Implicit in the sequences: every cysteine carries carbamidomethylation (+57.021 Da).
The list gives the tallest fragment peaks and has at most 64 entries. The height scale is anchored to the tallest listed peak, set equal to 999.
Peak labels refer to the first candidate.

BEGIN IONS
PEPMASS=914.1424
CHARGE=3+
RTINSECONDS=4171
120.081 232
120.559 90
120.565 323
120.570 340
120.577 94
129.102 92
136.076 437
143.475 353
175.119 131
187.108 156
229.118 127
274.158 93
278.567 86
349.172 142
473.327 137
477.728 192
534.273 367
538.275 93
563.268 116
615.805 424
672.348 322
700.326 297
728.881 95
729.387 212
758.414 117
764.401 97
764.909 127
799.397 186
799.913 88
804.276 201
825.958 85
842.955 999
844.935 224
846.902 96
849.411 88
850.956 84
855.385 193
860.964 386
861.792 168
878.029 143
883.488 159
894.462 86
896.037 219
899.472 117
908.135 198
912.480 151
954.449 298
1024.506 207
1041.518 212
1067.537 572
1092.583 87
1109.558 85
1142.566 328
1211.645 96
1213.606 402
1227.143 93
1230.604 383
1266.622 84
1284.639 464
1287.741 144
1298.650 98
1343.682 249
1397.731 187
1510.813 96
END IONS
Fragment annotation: nothing assigned
Candidate: unassigned
Neutral mass: 2739.405 Da

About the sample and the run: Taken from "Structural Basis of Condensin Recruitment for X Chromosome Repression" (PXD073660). The biological material was derived from Caenorhabditis elegans. Recorded for this sample: treatment: BS3 cross-linking; dose: 0.5 mM BS3; extract: in-gel trypsin digest of cross-linked bands. The protease used was trypsin. What were the spectra measured on? Orbitrap Ascend.